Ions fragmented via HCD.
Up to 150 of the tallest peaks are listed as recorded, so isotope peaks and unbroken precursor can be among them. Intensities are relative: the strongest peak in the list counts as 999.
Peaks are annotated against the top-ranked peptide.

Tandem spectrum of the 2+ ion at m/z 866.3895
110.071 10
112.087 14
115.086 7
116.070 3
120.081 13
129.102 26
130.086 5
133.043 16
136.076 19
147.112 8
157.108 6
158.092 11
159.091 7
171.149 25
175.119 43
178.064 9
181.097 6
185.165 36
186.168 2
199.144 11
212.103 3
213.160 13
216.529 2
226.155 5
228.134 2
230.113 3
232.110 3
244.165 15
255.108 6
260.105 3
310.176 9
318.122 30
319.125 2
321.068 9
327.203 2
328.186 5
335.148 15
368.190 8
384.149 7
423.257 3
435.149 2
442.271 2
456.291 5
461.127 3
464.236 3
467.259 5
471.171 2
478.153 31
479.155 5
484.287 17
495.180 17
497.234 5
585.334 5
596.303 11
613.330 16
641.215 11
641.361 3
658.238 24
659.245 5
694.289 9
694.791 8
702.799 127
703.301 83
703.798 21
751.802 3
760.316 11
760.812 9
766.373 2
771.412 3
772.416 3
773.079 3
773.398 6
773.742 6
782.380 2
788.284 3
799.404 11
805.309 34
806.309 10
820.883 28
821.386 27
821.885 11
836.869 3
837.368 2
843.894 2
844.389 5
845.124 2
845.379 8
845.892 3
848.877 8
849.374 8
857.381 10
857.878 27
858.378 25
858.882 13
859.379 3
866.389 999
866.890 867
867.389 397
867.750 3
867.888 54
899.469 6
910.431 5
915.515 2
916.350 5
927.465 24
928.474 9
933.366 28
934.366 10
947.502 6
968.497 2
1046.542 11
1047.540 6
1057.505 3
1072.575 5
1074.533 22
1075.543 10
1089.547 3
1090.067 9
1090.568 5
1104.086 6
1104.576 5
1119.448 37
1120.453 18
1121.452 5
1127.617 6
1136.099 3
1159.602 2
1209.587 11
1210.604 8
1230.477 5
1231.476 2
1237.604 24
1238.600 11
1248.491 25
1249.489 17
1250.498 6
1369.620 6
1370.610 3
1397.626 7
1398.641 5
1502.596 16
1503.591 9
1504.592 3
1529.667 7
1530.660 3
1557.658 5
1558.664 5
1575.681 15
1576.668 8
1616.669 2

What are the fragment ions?
* 175.119 = y1 +R
* 335.148 = y2 +C[+57.0215]
* 495.180 = y3 +C[+57.0215]
* 658.238 = y4 +Y
* 805.309 = y5 +F
* 933.366 = y6 +Q
* 1119.448 = y7 +W
* 1248.491 = y8 +E
* 702.799 = y9²⁺ +R
* 760.316 = y10²⁺ +D
* 213.160 = b2 +VL
* 328.186 = b3 +D
* 484.287 = b4 +R
* 613.330 = b5 +E
* 799.404 = b6 +W
* 927.465 = b7 +Q
* 464.236 = b7²⁺
* 1074.533 = b8 +F
* 1237.604 = b9 +Y
* 1397.626 = b10 +C[+57.0215]
* 1557.658 = b11 +C[+57.0215]
* 157.108 = y1-H2O
* 158.092 = y1-NH3
* 318.122 = y2-NH3
* 478.153 = y3-NH3
* 641.215 = y4-NH3
* 788.284 = y5-NH3
* 916.350 = y6-NH3
* 1230.477 = y8-H2O
* 694.289 = y9-NH3²⁺
* 1502.596 = y10-NH3
* 751.802 = y10-NH3²⁺
* 310.176 = b3-H2O
* 467.259 = b4-NH3
* 596.303 = b5-NH3
* 782.380 = b6-NH3
* 910.431 = b7-NH3
* 1057.505 = b8-NH3
* 185.165 = a2
* 456.291 = a4
* 585.334 = a5
* 771.412 = a6
* 899.469 = a7
* 1046.542 = a8
* 1529.667 = a11
* 857.381 = p-H2O²⁺
* 857.878 = p-NH3²⁺
* 866.389 = p²⁺
* 321.068 = int(C[+57.0215]C[+57.0215])
* 471.171 = int(FYC[+57.0215])
* 112.087 = immonium R-NH3
* 120.081 = immonium F
* 133.043 = immonium C(cam)
* 136.076 = immonium Y
* 159.091 = immonium W
* 186.168 = a2 13C
* 319.125 = y2-NH3 13C
* 479.155 = y3-NH3 13C
* 659.245 = y4 13C
* 694.791 = y9-NH3²⁺ 13C
* 703.301 = y9²⁺ 13C
* 703.798 = y9²⁺ 13C2
* 760.812 = y10²⁺ 13C
* 806.309 = y5 13C
* 858.378 = p-NH3²⁺ 13C
* 858.882 = p-NH3²⁺ 13C2
* 859.379 = p-NH3²⁺ 13C3
* 866.890 = p²⁺ 13C
* 867.389 = p²⁺ 13C2
* 867.888 = p²⁺ 13C3
* 928.474 = b7 13C
* 934.366 = y6 13C
* 1047.540 = a8 13C
* 1075.543 = b8 13C
* 1120.453 = y7 13C
* 1121.452 = y7 13C2
* 1231.476 = y8-H2O 13C
* 1238.600 = b9 13C
* 1249.489 = y8 13C
* 1250.498 = y8 13C2
* 1398.641 = b10 13C
* 1503.591 = y10-NH3 13C
* 1504.592 = y10-NH3 13C2
* 1530.660 = a11 13C
* 1558.664 = b11 13C

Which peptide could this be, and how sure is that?
VLDREWQFYC[+57.0215]C[+57.0215]R [99%]

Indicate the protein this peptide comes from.
Dermatopontin (DPT, Q07507), residues 123 to 134.

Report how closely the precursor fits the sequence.
From the calculated m/z, 866.3901, an error of -0.7 ppm follows.

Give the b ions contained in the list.
b2, b3, b4, b5, b6, b7, b8, b9, b10 and b11.

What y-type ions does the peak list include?
y1, y2, y3, y4, y5, y6, y7, y8, y9 and y10.